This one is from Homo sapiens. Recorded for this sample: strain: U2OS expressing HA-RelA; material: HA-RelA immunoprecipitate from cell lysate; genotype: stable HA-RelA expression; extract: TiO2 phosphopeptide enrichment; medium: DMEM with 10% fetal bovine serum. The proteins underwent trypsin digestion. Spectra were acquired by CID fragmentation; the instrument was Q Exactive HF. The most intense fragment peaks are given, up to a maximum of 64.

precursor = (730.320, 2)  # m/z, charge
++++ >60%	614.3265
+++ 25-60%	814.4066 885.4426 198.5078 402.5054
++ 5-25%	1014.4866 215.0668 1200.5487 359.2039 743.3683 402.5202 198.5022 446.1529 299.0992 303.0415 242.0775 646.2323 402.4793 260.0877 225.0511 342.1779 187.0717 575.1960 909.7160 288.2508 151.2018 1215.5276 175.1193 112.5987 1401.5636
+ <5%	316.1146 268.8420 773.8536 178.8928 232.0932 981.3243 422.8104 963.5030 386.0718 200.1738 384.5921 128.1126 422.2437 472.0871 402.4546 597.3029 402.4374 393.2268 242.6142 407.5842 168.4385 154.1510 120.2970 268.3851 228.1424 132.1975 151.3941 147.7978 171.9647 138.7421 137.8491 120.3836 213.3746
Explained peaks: 175.12 (y1 +R), 359.20 (y3 +PS), 614.33 (y6 +PSA), 743.37 (y7 +E), 814.41 (y8 +A), 885.44 (y9 +A), 1014.49 (y10 +E), 1200.55 (y12 +GE), 260.09 (b2 +(+57.02)-DS), 446.15 (b4 +GE), 575.20 (b5 +E), 646.23 (b6 +A), 342.18 (y3-NH3), 597.30 (y6-NH3), 242.08 (b2-H2O), 299.10 (b3-H2O), 232.09 (a2), 187.07 (internal GE), 316.11 (internal GEE)
Proposed peptide: (+57.02)-DSGEEAAEPSAPSR
Match probability: 0.65
Alternative assignments: D(+57.02)SGEEAAEPSAPSR - 0.05
The site of the modification is ambiguous.